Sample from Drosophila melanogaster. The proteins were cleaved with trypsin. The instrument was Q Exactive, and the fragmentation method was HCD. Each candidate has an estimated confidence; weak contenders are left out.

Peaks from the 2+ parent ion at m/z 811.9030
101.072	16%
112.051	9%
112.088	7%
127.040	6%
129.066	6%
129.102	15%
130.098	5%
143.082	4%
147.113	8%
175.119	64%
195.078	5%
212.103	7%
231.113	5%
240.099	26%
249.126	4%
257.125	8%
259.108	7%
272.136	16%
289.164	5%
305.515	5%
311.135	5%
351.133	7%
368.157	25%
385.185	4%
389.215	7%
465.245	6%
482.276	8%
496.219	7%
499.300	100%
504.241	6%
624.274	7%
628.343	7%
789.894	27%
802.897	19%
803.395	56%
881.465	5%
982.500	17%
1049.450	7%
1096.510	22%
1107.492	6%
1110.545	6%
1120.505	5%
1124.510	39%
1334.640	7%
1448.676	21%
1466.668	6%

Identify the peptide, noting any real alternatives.
[Gln->pyro-Glu]-QQQQQTNREPLNR [99%]

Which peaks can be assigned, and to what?
* 101.07 = imm(Q)
* 112.09 = imm(R-17)
* 175.12 = y1
* 212.10 = a2
* 240.10 = b2
* 257.13 = int(QQ)
* 272.14 = y2-17
* 289.16 = y2
* 351.13 = b3-17
* 368.16 = b3
* 385.19 = int(QQQ)
* 482.28 = y4-17
* 496.22 = b4
* 499.30 = y4
* 624.27 = b5
* 628.34 = y5
* 802.90 = parent-18^2
* 803.40 = parent-17^2
* 881.47 = y7-17
* 982.50 = y8-17
* 1096.51 = a9
* 1107.49 = b9-17
* 1124.51 = b9
* 1334.64 = b11

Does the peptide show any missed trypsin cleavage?
missed=1; after R8.

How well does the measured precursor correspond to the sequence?
Calculation gives m/z 811.9033, hence an error of -0.4 ppm.